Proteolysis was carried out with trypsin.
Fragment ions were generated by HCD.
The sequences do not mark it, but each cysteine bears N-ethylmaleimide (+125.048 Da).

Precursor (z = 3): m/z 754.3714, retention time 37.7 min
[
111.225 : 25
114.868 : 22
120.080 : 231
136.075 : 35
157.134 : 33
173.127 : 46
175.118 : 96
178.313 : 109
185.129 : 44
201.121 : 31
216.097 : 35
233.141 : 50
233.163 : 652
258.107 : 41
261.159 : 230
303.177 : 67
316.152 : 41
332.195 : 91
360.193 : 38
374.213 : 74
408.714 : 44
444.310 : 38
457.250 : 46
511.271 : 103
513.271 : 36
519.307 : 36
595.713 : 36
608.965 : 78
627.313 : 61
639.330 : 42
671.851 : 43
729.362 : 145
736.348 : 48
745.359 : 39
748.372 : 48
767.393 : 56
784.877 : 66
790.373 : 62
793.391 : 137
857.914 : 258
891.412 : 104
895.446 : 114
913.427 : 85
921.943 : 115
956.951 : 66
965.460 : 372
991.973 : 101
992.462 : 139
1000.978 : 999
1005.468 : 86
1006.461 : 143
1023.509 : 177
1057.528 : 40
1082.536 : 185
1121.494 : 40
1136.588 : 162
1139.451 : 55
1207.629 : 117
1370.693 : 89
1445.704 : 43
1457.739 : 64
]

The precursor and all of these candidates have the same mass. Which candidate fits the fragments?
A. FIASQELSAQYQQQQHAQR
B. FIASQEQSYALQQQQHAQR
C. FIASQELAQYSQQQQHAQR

B, i.e. FIASQEQSYALQQQQHAQR.

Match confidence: confident
Peak identities: 120.080 [F immonium]; 136.075 [Y immonium]; 157.134 [internal IA-CO]; 175.118 [y1+]; 185.129 [internal IA]; 216.097 [internal SQ]; 233.163 [a2+]; 258.107 [internal QE]; 261.159 [b2+]; 303.177 [y2+]; 332.195 [b3+]; 374.213 [y3+]; 511.271 [y4+]; 639.330 [y5+]; 729.362 [y12++]; 748.372 [precursor-H2O+++]; 767.393 [y6+]; 784.877 [y13-NH3++]; 793.391 [y13++]; 857.914 [y14++]; 891.412 [b8+]; 895.446 [y7+]; 913.427 [y15-NH3++]; 921.943 [y15++]; 956.951 [y16-NH3++]; 965.460 [y16++]; 991.973 [y17-H2O++]; 992.462 [y17-NH3++]; 1000.978 [y17++]; 1023.509 [y8+]; 1057.528 [y18++]; 1136.588 [y9+]; 1207.629 [y10+]; 1370.693 [y11+]; 1457.739 [y12+]